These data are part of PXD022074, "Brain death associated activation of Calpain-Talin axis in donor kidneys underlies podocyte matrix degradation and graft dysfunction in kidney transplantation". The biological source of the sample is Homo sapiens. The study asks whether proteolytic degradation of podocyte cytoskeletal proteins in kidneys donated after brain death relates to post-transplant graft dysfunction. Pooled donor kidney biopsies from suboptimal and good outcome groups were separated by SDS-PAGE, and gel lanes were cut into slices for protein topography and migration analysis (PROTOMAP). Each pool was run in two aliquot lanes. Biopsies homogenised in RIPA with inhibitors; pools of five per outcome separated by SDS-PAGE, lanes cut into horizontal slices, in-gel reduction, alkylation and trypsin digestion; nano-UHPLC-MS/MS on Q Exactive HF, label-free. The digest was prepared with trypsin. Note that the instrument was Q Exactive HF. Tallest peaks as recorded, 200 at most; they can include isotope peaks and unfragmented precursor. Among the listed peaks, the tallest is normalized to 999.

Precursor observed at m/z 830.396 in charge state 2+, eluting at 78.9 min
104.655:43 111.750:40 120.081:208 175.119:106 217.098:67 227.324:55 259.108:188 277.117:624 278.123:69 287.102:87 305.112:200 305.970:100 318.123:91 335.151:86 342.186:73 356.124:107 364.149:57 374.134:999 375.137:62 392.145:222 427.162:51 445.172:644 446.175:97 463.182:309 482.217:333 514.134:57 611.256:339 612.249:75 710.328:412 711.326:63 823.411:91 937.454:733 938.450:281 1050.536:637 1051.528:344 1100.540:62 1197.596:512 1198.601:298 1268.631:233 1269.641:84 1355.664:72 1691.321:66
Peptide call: [Acetyl]-DFSAFINLVEFC[Carbamidomethyl]R
Estimated confidence: 85%
Mods: acetylation on the N-terminus and carbamidomethylation on C12
Calculated monoisotopic mass: 1658.7763 Da
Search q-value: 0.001
Protein: DNA-dependent protein kinase catalytic subunit (PRKDC, P78527)
Taxon: Homo sapiens
Measured neutral mass: 1658.777 Da
Peak annotations: 120.081 Imm-F, 175.119 y1, 277.117 a2, 278.123 a2 13C, 287.102 b2-H2O, 305.112 b2, 318.123 y2-NH3, 335.151 y2, 364.149 a3, 374.134 b3-H2O, 375.137 b3-H2O 13C, 392.145 b3, 445.172 b4-H2O, 446.175 b4-H2O 13C, 463.182 b4, 482.217 y3, 611.256 y4, 710.328 y5, 711.326 y5 13C, 823.411 y6, 937.454 y7, 938.450 y7 13C, 1050.536 y8, 1197.596 y9, 1198.601 y9 13C, 1268.631 y10, 1269.641 y10 13C, 1355.664 y11